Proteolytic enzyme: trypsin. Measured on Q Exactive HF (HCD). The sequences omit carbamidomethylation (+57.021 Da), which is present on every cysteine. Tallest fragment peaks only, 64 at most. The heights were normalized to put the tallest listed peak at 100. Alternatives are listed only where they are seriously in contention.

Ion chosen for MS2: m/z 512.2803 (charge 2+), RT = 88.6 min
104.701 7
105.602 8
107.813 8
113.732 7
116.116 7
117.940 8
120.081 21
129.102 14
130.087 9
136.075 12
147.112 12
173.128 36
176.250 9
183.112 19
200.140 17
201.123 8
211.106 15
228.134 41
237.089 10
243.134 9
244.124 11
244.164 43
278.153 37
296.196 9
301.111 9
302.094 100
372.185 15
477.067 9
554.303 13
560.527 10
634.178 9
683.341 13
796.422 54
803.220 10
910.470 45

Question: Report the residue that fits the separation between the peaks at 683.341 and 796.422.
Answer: gap=113.081; residue=leucine or isoleucine (L/I); residue mass=113.084

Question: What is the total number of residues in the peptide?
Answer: 8 residues long.

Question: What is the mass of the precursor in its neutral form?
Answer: It is 1022.546 Da, since (m/z − 1.00728) × 2 gives that value.

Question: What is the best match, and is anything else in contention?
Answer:
1) INLEYLMK (confident)

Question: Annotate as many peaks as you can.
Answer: 129.102 -> y1-H2O; 130.087 -> y1-NH3; 136.075 -> immonium Y; 147.112 -> y1; 200.140 -> a2; 211.106 -> b2-NH3; 228.134 -> b2; 243.134 -> int LE; 278.153 -> y2; 554.303 -> y4; 683.341 -> y5; 796.422 -> y6; 910.470 -> y7

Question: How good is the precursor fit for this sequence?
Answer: Calc. m/z 512.2808, error -1.0 ppm.